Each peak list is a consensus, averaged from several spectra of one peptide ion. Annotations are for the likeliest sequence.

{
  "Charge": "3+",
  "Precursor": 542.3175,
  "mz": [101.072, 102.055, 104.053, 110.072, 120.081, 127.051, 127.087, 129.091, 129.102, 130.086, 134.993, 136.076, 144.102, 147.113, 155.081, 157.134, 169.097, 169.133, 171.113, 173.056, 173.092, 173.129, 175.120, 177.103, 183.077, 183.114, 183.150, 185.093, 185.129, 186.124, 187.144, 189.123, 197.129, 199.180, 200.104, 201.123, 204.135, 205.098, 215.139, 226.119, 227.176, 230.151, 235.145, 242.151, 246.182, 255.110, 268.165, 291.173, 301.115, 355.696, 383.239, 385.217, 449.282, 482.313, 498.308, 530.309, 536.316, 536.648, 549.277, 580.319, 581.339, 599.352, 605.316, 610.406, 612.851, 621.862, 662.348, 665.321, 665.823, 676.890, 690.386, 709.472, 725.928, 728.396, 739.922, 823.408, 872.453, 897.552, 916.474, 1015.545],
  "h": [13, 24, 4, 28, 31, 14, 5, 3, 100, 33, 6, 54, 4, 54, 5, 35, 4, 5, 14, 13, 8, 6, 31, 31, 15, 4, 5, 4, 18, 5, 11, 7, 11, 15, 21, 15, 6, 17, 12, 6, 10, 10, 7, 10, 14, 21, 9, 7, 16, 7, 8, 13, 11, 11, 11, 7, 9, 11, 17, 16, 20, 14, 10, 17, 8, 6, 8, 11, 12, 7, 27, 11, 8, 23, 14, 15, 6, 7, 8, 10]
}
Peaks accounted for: 102.055 [E immonium], 110.072 [H immonium], 127.087 [b2-17^2], 129.102 [y1-18], 130.086 [y1-17], 147.113 [y1], 246.182 [y2], 291.173 [b5-18^2], 355.696 [b6-18^2], 383.239 [y3], 385.217 [b3], 449.282 [y8^2], 482.313 [y4], 498.308 [b4], 536.316 [prec-18^3], 536.648 [prec-17^3], 581.339 [b5-18], 599.352 [b5], 610.406 [y5], 612.851 [b11-18^2], 621.862 [b11^2], 690.386 [b12^2], 709.472 [y6], 728.396 [b6], 739.922 [b13^2], 897.552 [y8], 916.474 [b8], 1015.545 [b9]
Candidates, best first:
#1 RLDITESTVKVHVK (99%)
Modified residues: none
Molecular formula: C71H125N21O22
Theoretical neutral mass: 1623.9308 Da
Matched intensity: 44%
Bonds covered: 10 of 13
Protein: Nitrate/nitrite response regulator protein NarL (narL, P0AF28)
Organism: Escherichia coli

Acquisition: Origin (species): Escherichia coli. Fragmented using HCD.